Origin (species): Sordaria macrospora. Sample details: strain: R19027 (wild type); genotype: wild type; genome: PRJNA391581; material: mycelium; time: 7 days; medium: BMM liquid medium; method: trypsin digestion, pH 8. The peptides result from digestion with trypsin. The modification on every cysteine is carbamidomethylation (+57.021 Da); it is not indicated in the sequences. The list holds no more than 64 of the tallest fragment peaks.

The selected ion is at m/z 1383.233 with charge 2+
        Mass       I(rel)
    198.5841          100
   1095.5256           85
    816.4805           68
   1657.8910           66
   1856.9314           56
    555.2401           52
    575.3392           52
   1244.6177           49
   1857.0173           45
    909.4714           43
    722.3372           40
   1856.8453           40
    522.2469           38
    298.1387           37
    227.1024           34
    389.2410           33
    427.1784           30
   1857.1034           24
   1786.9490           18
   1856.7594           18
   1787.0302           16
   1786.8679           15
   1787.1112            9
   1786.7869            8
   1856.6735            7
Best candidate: QLPEAEQLAQTDIQAAIEQLSVLEK, uncertain, 60%
Ion assignments: 298.1387 is int PEA, 389.2410 is y3, 522.2469 is b5-NH3, 555.2401 is int PEAEQ, 575.3392 is y5, 816.4805 is y7, 909.4714 is b8, 1657.8910 is y15, 1857.0173 is y17